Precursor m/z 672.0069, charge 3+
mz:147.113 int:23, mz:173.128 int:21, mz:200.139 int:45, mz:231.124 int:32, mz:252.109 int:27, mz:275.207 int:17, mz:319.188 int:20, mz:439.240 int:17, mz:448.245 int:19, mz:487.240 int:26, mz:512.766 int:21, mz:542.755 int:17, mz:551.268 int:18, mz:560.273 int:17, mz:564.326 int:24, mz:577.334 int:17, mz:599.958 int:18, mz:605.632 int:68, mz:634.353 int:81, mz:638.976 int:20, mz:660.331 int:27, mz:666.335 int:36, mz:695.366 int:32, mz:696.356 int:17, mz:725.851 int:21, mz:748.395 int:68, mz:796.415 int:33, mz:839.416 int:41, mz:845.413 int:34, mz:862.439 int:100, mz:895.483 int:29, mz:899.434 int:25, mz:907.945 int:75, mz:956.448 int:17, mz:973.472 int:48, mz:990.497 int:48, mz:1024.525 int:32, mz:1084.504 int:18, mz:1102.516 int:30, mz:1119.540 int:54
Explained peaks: y1 = 147.11, y2 = 275.21, y5 = 577.33, y6 = 634.35, y7 = 748.40, y8 = 862.44, y9 = 990.50, y10 = 1119.54, y10 2+ = 560.27, y12 2+ = 660.33, y13 2+ = 725.85, y15 2+ = 839.42, y16 2+ = 907.95, y16 3+ = 605.63, b2 = 200.14, b5 = 564.33, b6 = 695.37, b7 = 796.42, b8 = 895.48, b8 2+ = 448.25, b9 = 1024.53, b9 2+ = 512.77, y8-NH3 = 845.41, y9-NH3 = 973.47, y9-NH3 2+ = 487.24, y10-NH3 = 1102.52, y10-H2O 2+ = 551.27, y16-NH3 2+ = 899.43, b3-H2O = 319.19, b8-H2O 2+ = 439.24, parent-NH3 3+ = 666.34, internal-HN = 252.11
Ranked matches:
1) AKHNLMTVEQNNGSSQKK - good
Mods: none | Chemical formula: C82H140N28O29S | Calculated mass: 2013.0062 Da | Precursor mass error: -3.6 ppm | Species: Homo sapiens | Neutral mass: 2012.999 Da | Order not fixed by the main ion series: A1-K2, N4-L5, S14-Q16

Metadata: The sample derives from Homo sapiens. The sample: strain: HEK293T; material: cells; treatment: control immunoprecipitation. For digestion, trypsin was used. Peptides were fragmented with HCD.